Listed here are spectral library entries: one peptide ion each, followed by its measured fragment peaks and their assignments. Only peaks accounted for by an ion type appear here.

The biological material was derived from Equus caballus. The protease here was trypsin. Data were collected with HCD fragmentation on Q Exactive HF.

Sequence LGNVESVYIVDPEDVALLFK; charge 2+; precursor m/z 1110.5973
120.081 209 imm. F
129.102 266 y1-18
130.086 130 y1-17
136.076 665 imm. Y
147.112 230 y1
271.140 130 int. GNV
285.156 641 b3
294.181 180 y2
342.129 137 int. DPE
356.229 367 a4
384.225 176 b4
400.182 131 int. GNVE
407.264 141 y3
441.198 150 int. VDPE
496.243 163 b5-17
512.236 147 int. PEDVA
513.262 128 b5
520.348 175 y4
591.385 215 y5
625.320 212 int. PEDVAL
681.347 140 b7-18
690.450 190 y6
845.408 117 b8-17
862.424 140 b8
1031.578 999 y9
1146.609 363 y10
1245.669 338 y11
1358.756 288 y12
1521.819 486 y13
ID confidence: 99%